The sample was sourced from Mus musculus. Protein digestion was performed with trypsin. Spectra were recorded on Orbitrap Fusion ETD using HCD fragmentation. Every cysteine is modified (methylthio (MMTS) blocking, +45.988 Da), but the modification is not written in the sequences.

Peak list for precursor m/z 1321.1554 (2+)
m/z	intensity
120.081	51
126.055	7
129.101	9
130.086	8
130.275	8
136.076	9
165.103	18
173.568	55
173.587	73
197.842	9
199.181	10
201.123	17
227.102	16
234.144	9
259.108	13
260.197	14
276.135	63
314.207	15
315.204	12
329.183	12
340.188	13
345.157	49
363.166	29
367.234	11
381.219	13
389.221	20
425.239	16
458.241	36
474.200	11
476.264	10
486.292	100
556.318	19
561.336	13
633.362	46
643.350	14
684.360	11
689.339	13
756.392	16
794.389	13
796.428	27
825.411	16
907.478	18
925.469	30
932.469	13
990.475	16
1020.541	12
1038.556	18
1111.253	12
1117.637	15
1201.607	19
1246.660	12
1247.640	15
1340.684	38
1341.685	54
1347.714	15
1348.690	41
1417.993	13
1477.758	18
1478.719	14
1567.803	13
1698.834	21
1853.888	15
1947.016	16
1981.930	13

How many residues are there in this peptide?
It contains 21 residues.

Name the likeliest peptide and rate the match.
FQSILAEDFLEFYLEYFPELK
Assignment confidence: almost certain

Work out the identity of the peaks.
120.08 F immonium; 129.10 y1-H2O; 130.09 y1-NH3; 136.08 Y immonium; 201.12 int SI; 227.10 int PE; 259.11 b2-NH3; 260.20 y2; 276.14 b2; 314.21 int SIL; 329.18 int QSI; 340.19 int PEL; 345.16 b3-H2O; 363.17 b3; 458.24 b4-H2O; 486.29 y4; 633.36 y5; 643.35 b6-NH3; 796.43 y6; 925.47 y7; 1020.54 y8-H2O; 1038.56 y8; 1201.61 y9; 1247.64 y20 2+; 1348.69 y10; 1698.83 b14-H2O; 1981.93 y15

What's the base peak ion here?
m/z 486.292 represents y4, namely the last 4 residues (PELK), charge 1+.